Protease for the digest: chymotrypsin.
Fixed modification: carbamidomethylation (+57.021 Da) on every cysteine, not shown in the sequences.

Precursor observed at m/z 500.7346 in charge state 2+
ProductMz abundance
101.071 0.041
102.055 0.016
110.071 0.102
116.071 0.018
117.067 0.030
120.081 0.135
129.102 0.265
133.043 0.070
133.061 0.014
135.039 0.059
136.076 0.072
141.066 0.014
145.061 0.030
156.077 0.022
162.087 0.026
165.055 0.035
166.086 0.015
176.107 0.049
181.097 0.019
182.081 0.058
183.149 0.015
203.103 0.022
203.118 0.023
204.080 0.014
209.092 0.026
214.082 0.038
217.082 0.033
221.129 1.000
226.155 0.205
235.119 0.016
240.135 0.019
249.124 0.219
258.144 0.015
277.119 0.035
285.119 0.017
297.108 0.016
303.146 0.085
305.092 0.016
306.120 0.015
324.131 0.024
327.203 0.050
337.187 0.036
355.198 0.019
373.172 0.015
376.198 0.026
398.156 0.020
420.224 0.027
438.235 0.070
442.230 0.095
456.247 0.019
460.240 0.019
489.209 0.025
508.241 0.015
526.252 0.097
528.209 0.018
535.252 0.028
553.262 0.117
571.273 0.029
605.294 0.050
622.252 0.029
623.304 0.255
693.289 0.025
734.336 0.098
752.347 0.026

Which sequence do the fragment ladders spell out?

At charge 2+, a precursor m/z of 500.7346 gives a neutral mass of 999.455 Da.

Here is the y series, read from the C-terminus and starting from water plus a proton (19.018):
y1 182.081: +163.063 = Y
y2 297.108: +115.027 = D
y3 398.156: +101.048 = T
y4 526.252: +128.096 = K
y5 623.304: +97.052 = P
y6 752.347: +129.043 = E
Intact peptide (MH+) less the final y ion: 248.11 = a gap that may be F + T (this step gives no order)

These singly charged ions give only part of the sequence: [gap 248.11]EPKTDY.

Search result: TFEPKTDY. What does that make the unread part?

248.11 = TF (calculated 248.116)
Calculated mass 999.455 Da; observed 999.455 Da.

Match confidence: almost certain, 99%
Assigned peaks: {"182.081": "y1", "297.108": "y2", "398.156": "y3", "526.252": "y4", "623.304": "y5", "752.347": "y6", "249.124": "b2", "508.241": "y4-H2O", "605.294": "y5-H2O", "734.336": "y6-H2O", "221.129": "a2", "217.082": "int(TD)", "226.155": "int(PK)", "277.119": "int(FE)", "327.203": "int(PKT)", "337.187": "int(EPK-H2O)", "355.198": "int(EPK)", "442.230": "int(PKTD)", "456.247": "int(EPKT)", "102.055": "imm(E)", "120.081": "imm(F)", "136.076": "imm(Y)"}